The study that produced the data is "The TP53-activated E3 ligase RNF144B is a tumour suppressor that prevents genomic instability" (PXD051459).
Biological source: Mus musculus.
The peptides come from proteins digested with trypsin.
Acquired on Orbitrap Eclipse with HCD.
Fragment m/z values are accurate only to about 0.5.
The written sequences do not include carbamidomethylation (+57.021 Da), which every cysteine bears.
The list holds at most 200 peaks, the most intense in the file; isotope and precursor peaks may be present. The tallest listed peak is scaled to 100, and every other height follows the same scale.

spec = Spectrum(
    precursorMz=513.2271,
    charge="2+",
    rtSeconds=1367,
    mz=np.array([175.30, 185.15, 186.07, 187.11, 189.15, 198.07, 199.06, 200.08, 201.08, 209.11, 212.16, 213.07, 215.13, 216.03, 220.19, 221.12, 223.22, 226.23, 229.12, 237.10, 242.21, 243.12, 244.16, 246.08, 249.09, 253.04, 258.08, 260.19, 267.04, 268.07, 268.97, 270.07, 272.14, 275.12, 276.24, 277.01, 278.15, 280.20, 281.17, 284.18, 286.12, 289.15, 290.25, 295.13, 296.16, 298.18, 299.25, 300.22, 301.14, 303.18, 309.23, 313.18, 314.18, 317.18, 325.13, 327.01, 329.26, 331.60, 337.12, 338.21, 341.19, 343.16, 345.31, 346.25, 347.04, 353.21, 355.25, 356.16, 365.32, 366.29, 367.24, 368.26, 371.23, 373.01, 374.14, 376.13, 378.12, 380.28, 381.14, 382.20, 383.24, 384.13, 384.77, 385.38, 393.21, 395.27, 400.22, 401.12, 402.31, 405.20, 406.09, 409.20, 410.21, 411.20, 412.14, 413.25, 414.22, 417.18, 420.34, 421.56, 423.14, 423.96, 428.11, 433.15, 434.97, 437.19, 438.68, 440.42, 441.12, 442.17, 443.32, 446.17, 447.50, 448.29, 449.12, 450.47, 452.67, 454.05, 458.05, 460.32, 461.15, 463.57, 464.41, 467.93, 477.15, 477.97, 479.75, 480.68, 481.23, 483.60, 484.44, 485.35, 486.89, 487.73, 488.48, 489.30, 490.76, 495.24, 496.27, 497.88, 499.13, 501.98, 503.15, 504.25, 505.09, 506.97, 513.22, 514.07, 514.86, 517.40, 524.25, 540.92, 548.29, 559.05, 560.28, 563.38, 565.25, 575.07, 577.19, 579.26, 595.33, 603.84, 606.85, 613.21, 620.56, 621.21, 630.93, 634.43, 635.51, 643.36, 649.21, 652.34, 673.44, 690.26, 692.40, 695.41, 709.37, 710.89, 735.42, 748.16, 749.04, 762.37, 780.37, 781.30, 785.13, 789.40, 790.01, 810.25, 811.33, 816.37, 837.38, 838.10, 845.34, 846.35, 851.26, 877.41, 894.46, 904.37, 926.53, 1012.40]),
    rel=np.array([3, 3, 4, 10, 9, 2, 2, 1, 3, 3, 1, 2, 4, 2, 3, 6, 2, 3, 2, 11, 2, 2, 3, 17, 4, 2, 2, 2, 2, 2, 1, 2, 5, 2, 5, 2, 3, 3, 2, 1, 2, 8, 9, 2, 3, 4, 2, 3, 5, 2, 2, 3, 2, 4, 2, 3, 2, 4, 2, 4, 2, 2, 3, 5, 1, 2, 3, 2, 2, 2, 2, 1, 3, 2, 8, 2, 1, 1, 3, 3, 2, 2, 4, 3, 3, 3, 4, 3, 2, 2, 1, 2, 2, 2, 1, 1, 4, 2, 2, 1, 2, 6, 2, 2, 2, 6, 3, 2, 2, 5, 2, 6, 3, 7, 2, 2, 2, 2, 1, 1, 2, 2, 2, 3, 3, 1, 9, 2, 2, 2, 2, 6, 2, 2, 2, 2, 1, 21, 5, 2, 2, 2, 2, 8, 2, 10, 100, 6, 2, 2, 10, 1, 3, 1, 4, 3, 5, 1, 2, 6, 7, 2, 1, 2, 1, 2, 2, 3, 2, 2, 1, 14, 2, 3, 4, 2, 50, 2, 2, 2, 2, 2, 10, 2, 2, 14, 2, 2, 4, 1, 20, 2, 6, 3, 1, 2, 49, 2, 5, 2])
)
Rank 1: MGGAGGASFDR - very high, 99%
Mods: none; Chemical formula: C41H64N14O15S; Error: +0.0 ppm; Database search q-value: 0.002
Interpreted peaks:
mz,ion
709.37,y7
894.46,y10
837.38,y9
246.08,b3
652.34,y6
780.37,y8
524.25,y4
290.25,y2
189.15,b2
374.14,b5
289.15,a4
504.25,prec-H2O²⁺
595.33,y5
437.19,y3
272.14,y2-H2O
298.18,y5²⁺
317.18,b4
781.30,y8+i